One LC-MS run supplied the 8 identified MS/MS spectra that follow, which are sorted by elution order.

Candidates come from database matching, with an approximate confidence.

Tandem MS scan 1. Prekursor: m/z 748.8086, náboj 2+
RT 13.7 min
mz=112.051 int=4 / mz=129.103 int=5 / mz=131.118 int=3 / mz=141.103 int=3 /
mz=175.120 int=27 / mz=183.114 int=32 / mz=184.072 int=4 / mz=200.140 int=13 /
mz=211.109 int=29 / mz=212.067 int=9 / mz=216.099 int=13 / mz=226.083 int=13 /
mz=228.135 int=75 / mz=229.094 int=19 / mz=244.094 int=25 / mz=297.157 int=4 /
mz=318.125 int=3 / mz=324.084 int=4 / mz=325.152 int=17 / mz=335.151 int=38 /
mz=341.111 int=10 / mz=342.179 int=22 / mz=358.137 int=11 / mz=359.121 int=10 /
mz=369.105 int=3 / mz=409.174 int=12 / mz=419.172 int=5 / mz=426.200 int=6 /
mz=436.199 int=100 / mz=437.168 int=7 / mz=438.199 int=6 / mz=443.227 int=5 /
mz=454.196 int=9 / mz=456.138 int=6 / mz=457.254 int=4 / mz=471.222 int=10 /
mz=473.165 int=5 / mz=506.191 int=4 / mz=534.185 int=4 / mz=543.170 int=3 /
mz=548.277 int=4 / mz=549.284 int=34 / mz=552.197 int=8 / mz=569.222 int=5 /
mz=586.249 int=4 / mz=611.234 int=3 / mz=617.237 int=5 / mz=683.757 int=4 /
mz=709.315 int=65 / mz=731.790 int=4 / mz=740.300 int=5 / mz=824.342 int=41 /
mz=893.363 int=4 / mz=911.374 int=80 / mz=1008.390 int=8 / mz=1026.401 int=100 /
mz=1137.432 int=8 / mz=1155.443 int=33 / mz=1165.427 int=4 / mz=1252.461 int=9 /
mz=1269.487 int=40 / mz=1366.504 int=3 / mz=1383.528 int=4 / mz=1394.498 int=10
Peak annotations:
1026.401,y8
436.199,y3
911.374,y7
228.135,b2
709.315,y5
824.342,y6
1269.487,y10
335.151,y2
549.284,y4
1155.443,y9
211.109,b2-NH3
175.120,y1
244.094,internal NE
342.179,b3
229.094,internal NN
325.152,b3-NH3
200.140,a2
226.083,internal NE-H2O
216.099,internal NE-CO
358.137,internal NNE
471.222,b4
359.121,internal NED
341.111,internal NED-H2O
454.196,b4-NH3
1252.461,y10-NH3
1008.390,y8-H2O
1137.432,y9-H2O
569.222,b5-NH3
740.300,precursor-NH3++
443.227,a4
473.165,internal NNED
419.172,y3-NH3
683.757,y11-NH3++
1383.528,y11
586.249,b5
893.363,y7-H2O
1366.504,y11-NH3
318.125,y2-NH3
Shortlist:
- LNNEDSDC[Carbamidomethyl]ITC[Carbamidomethyl]R, 0.99
Precursor error: -0.3 ppm

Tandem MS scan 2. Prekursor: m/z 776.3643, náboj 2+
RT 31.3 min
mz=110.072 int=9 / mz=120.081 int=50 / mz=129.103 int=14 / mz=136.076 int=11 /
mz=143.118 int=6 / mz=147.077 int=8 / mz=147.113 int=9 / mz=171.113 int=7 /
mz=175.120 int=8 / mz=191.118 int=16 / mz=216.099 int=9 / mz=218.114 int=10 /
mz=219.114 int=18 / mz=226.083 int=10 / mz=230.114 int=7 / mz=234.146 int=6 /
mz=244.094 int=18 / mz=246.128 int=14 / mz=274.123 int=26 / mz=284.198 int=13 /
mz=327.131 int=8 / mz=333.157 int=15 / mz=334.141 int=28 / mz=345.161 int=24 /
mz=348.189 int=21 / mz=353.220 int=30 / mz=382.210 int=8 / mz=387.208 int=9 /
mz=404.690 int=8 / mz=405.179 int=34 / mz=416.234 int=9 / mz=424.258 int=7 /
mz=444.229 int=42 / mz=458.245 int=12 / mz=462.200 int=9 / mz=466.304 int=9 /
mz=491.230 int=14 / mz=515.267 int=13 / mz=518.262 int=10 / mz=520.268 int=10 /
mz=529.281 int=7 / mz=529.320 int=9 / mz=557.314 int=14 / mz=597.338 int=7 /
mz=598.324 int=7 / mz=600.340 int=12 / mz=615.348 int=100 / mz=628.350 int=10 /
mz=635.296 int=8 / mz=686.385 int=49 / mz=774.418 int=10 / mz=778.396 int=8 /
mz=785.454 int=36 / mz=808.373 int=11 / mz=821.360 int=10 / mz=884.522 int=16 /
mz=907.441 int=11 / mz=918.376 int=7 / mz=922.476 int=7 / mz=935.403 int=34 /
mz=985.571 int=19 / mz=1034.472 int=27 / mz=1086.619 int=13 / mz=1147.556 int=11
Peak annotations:
120.081,imm(F)
405.179,b4
935.403,y8
334.141,b3
1034.472,y9
284.198,internal ALV
1147.556,y10
520.268,y4
518.262,b5
821.360,y7
635.296,y5
175.120,y1
918.376,y8-NH3
Shortlist:
- DAFALVNADDKC[Carbamidomethyl]GR, 0.99
Precursor error: -0.4 ppm

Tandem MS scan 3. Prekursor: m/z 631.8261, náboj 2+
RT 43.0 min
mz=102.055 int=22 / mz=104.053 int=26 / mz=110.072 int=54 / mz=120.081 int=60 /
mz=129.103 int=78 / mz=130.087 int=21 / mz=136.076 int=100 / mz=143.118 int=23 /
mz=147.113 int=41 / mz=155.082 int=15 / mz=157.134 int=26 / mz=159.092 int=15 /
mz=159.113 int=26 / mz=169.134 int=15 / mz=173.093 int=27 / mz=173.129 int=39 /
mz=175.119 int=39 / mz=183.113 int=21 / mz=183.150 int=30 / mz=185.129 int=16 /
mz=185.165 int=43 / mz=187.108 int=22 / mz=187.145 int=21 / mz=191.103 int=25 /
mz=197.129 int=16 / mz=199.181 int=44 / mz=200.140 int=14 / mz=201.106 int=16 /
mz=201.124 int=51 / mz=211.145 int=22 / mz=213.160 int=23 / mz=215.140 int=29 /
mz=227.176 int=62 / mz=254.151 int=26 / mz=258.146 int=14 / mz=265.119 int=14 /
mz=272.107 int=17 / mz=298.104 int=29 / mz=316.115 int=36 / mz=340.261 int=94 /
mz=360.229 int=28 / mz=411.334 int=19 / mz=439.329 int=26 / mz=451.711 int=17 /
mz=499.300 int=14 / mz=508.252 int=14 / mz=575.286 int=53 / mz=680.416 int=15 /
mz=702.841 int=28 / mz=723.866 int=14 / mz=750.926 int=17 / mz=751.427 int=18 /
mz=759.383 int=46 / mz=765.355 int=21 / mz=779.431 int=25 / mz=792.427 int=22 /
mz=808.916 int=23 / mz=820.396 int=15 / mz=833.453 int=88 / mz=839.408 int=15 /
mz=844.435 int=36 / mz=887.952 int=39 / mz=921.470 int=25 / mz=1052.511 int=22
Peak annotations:
129.103,y1-H2O
120.081,imm(F)
575.286,y10++
147.113,y1
183.150,a2
104.053,imm(M)
921.470,y8
211.145,b2
792.427,y7
1052.511,y9
102.055,imm(E)
130.087,y1-NH3
258.146,y2-NH3
Shortlist:
- LPMEFAVEAQK, 0.99
Precursor error: -0.0 ppm

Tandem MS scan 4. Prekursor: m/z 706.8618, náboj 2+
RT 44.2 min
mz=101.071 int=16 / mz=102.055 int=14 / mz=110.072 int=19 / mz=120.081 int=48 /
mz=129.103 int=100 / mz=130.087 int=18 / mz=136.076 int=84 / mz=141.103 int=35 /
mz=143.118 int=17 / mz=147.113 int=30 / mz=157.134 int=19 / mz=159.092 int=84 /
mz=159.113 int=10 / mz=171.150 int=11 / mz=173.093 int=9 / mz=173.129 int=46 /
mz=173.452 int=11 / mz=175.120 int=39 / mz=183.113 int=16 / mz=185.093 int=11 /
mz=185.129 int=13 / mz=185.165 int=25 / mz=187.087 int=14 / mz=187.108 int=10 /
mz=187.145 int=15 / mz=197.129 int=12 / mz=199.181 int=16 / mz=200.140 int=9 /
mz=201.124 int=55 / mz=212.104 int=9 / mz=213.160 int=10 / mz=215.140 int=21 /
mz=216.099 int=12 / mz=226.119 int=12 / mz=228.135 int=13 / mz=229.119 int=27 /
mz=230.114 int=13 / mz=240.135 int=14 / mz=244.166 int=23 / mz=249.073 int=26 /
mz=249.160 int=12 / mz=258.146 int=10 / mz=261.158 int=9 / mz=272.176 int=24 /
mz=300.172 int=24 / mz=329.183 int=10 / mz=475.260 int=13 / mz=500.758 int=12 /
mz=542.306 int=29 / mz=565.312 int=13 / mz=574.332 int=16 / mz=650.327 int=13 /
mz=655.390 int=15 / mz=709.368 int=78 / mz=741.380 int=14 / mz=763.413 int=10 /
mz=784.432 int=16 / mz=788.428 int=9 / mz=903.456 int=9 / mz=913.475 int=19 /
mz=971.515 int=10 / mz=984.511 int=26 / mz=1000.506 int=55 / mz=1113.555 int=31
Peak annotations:
159.092,imm(W)
175.120,y1
1113.555,y10
542.306,y5
984.511,y9
272.176,a2
300.172,b2
913.475,y8
784.432,y7
655.390,y6
102.055,imm(E)
650.327,y11++
Shortlist:
- IWEAEELPNGVR, 0.99
Precursor error: -0.4 ppm

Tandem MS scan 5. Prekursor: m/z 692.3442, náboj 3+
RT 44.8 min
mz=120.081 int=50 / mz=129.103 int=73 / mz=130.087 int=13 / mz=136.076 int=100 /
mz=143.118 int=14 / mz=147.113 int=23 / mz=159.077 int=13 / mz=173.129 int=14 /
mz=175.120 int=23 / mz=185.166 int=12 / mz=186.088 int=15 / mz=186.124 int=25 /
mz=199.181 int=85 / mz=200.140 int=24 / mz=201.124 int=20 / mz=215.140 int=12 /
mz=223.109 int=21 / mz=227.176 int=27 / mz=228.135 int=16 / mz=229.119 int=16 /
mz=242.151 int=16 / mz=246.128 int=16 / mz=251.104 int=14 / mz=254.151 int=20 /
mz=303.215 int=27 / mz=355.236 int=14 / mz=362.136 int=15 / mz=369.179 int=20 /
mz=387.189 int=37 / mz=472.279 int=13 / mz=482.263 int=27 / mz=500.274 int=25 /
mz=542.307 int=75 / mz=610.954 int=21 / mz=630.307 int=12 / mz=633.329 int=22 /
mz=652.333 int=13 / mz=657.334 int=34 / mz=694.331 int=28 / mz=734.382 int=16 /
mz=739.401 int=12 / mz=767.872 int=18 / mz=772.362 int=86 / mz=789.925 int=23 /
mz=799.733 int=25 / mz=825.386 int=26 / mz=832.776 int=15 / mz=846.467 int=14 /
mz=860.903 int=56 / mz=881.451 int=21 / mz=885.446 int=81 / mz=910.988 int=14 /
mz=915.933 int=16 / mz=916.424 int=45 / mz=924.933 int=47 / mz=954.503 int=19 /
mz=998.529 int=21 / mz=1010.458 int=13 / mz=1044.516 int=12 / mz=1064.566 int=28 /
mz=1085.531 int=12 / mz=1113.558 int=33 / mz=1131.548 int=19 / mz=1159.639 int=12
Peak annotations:
136.076,imm(Y)
199.181,a2
860.903,y14++
120.081,imm(F)
924.933,y15++
916.424,y15-NH3++
694.331,y11++
227.176,b2
303.215,y2
825.386,y13++
175.120,y1
633.329,y5
881.451,y7
1131.548,y9
767.872,y12++
915.933,y15-H2O++
734.382,y6
355.236,b3
1044.516,y8
630.307,y10++
Shortlist:
- LLQADFQQSYFTQSDKR, 0.99
Precursor error: -0.6 ppm
Probable co-eluting peptide: GTIDLLDDPAQAR (2+, m/z 692.86): b2 159.077, b4 387.189, b5 500.274, y5 542.307, y6 657.334, y7 772.362, y8 885.446, y9 998.529, y10 1113.558

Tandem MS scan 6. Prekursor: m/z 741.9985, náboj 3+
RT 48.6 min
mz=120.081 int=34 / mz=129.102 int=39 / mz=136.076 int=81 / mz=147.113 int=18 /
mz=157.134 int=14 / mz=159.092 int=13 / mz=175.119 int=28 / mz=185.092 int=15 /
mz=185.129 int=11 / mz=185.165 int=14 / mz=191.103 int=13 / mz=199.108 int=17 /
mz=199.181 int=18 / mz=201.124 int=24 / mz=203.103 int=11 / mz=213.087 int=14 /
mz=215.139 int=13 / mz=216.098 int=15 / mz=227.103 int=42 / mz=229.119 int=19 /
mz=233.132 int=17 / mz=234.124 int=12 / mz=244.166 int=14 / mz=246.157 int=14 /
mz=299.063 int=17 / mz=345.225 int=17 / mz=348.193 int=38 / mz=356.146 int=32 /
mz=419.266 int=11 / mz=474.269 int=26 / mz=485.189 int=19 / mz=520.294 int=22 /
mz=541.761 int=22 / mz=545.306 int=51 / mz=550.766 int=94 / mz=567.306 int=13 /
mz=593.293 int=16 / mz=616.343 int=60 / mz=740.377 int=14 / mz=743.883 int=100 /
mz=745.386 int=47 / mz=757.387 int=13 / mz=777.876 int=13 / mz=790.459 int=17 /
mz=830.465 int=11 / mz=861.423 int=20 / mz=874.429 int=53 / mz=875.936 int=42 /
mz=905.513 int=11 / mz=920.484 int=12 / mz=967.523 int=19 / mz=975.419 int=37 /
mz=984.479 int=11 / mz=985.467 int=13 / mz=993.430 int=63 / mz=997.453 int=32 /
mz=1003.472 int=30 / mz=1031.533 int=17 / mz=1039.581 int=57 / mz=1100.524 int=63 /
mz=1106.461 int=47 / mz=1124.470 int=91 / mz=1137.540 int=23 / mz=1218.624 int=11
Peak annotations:
550.766,y10++
1124.470,b10
993.430,b9
1100.524,y10
616.343,y6
874.429,y8
545.306,y5
1106.461,b10-H2O
745.386,y7
227.103,internal PE
975.419,b9-H2O
120.081,imm(F)
356.146,internal PEE
997.453,y18++
1003.472,y9
175.119,y1
474.269,y4
201.124,internal EV-CO
541.761,y10-H2O++
485.189,internal PEEE
229.119,internal EV
199.108,internal PE-CO
345.225,y3
213.087,b2-H2O
246.157,y2
985.467,y9-H2O
203.103,a2
Shortlist:
- ETSADRFADMPEEEAAEVAR, 0.99
Precursor error: -0.6 ppm

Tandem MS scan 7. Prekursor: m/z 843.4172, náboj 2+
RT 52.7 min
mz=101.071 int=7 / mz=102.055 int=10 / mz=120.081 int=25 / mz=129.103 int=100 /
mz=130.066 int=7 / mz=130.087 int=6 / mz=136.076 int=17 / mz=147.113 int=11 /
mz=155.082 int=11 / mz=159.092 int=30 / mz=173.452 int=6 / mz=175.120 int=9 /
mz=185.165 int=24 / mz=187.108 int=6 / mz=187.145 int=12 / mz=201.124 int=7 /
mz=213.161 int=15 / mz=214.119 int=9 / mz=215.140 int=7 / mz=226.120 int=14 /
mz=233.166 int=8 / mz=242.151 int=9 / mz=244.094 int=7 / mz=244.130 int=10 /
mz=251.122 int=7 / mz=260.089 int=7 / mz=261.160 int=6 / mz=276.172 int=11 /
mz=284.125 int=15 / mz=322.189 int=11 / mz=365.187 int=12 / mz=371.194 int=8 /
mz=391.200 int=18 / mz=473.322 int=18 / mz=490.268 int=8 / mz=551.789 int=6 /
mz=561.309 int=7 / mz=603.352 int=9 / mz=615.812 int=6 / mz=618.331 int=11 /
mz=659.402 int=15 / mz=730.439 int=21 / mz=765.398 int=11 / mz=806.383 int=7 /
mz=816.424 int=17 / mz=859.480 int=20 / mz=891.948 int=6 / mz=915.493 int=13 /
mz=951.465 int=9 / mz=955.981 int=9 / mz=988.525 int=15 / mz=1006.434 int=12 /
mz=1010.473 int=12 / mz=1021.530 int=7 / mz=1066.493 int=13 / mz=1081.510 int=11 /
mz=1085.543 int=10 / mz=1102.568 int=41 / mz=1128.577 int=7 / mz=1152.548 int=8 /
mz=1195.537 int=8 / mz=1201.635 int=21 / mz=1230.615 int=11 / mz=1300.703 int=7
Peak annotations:
120.081,imm(F)
185.165,a2
136.076,imm(Y)
213.161,b2
1010.473,y9
1081.510,y10
322.189,y2
175.120,y1
806.383,y7
Shortlist:
- VLASYAAGFTGNPDFR, 0.90
Precursor error: -0.6 ppm
Probable co-eluting peptide: FKDVLQQNGAEVVNEEAWGLRK (3+, m/z 844.11): y1 147.113, b2 276.172, b3 391.200, y4 473.322, b4 490.268, b5 603.352, y5 659.402, y6 730.439, y7 859.480, y8 988.525, y9 1102.568, y10 1201.635, b11 1230.615, y11 1300.703

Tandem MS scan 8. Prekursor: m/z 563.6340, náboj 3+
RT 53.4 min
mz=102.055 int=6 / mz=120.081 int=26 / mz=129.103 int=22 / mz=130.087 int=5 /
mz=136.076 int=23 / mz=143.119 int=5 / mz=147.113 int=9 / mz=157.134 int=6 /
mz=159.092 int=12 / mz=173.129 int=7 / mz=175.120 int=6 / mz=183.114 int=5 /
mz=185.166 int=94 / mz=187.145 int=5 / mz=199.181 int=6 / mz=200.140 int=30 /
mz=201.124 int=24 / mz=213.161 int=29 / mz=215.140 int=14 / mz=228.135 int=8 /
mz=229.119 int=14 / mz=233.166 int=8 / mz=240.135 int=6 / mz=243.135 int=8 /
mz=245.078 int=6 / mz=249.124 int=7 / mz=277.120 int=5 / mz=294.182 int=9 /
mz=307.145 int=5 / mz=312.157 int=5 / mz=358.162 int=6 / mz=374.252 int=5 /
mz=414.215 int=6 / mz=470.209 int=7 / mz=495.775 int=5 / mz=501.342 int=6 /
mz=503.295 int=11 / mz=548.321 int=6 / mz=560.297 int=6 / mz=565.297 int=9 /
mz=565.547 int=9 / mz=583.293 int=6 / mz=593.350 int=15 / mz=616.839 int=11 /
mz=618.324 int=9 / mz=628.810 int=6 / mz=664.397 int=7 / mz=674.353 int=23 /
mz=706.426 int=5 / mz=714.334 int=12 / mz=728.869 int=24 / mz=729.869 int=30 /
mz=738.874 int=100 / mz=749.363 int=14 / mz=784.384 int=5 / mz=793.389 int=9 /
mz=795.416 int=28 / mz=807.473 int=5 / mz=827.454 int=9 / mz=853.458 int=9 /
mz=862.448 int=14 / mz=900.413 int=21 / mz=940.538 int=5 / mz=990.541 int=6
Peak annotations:
738.874,y12++
185.166,a2
729.869,y12-H2O++
213.161,b2
795.416,y13++
201.124,internal DI-CO
674.353,y11++
129.103,y1-H2O
215.140,internal IE-CO
749.363,y6
862.448,y7
229.119,internal DI
616.839,y10++
503.295,y4
618.324,y5
827.454,b7
147.113,y1
243.135,internal IE
990.541,y8
358.162,internal IED
560.297,y9++
245.078,internal ED
102.055,imm(E)
374.252,y3
940.538,b8
495.775,y8++
130.087,y1-NH3
Shortlist:
- VIEDIEKLMDEARK, 0.99
Precursor error: -0.8 ppm

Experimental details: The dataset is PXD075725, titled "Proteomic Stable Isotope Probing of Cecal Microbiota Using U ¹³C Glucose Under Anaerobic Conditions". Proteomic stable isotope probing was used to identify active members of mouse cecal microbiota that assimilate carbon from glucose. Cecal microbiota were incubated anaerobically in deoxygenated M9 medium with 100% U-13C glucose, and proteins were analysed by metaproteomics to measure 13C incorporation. Conditions of this sample: organism: mouse cecal microbiota; treatment: 100% U-13C glucose labelling; medium: deoxygenated M9 medium with 0.3 g/L sodium thioglycolate; setting: anaerobic incubation. Digestion enzyme: trypsin. Acquired on Orbitrap Fusion Lumos with HCD.